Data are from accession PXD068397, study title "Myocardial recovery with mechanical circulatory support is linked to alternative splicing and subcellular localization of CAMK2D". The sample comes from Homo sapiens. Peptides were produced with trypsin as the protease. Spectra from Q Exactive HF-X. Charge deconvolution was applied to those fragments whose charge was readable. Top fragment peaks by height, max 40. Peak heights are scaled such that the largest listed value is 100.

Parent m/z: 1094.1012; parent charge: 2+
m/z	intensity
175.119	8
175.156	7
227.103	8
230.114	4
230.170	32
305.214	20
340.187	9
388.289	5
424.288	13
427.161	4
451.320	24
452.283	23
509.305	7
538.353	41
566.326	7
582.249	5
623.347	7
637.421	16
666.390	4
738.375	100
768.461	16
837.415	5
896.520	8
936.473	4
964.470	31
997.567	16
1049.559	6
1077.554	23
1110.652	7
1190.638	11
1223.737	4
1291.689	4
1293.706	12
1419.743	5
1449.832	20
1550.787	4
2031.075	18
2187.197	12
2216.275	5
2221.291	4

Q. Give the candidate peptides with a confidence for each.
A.
#1 [TMTpro]-FGGGN[Deamidated]PELLTQMVSK[TMTpro] | 99%

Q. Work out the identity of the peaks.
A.
227.103 internal-PE
230.114 internal-TQ
305.214 tag ion
340.187 internal-PEL
424.288 a1
451.320 y1
452.283 b1
509.305 b2
538.353 y2
566.326 b3
623.347 b4
637.421 y3
738.375 b5
768.461 y4
896.520 y5
936.473 a7
964.470 b7
997.567 y6
1049.559 a8
1077.554 b8
1110.652 y7
1190.638 b9
1223.737 y8
1291.689 b10
1419.743 b11
1449.832 y10
1550.787 b12
2187.197 precursor